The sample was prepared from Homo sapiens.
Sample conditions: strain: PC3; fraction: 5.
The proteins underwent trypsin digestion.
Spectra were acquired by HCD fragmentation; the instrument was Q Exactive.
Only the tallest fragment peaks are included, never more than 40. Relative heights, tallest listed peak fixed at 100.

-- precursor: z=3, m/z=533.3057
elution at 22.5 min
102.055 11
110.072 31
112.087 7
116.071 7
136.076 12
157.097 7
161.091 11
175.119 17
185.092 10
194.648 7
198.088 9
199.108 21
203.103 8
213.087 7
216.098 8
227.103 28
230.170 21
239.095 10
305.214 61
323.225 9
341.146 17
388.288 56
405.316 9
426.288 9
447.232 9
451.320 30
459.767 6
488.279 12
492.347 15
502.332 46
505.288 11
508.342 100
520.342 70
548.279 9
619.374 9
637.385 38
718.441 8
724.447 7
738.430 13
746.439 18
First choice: K(tmtpro)SPENTEGK(tmtpro) [very likely, 90%]
Modifications: a TMTpro tag on K1 and a TMTpro tag on K9
Precursor error: -1.0 ppm
Backbone bonds with an ion: 6 of 8
Peak annotations: immonium E at 102.055, SP-CO internal at 157.097, SP internal at 185.092, NT-H2O internal at 198.088, PE-CO internal at 199.108, NT internal at 216.098, PE internal at 227.103, whole tag at 305.214, PEN internal at 341.146, a1 at 405.316, y1 at 451.320, a2 at 492.347, b2-H2O at 502.332, y2 at 508.342, b2 at 520.342, y3-H2O at 619.374, y3 at 637.385, a4 at 718.441, y4 at 738.430, b4 at 746.439